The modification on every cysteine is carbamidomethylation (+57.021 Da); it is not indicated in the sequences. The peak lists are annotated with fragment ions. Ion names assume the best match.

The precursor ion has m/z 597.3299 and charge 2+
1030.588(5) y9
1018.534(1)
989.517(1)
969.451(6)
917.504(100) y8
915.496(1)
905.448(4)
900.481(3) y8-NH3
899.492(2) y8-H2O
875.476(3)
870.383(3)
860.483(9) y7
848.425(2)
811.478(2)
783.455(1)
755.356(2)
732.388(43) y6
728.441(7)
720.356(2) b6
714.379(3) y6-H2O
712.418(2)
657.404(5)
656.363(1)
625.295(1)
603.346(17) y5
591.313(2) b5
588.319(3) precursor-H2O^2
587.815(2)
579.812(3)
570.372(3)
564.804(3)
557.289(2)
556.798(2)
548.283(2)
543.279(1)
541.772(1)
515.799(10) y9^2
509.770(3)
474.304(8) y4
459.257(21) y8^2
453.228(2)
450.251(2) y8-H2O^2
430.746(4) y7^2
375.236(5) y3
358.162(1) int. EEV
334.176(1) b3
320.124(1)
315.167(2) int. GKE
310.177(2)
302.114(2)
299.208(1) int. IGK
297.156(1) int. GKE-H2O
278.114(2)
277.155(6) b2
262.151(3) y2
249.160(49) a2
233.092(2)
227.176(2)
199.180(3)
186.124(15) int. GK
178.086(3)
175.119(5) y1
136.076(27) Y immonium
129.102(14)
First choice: YIGKEEVISR
P(correct): 0.99
Monoisotopic mass: 1192.6452 Da; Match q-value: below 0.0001; Protein match: DUF1579 domain-containing protein (Fjoh_4486, A5FBD7); Neutral mass: 1192.645 Da

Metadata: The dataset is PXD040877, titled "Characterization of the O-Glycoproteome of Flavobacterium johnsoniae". The sample originates from Flavobacterium johnsoniae UW101. Conditions of this sample: strain: UW101; extract: SDS-PAGE gel bands, trypsin digest. The digesting enzyme was trypsin. Acquired on Orbitrap Fusion Lumos.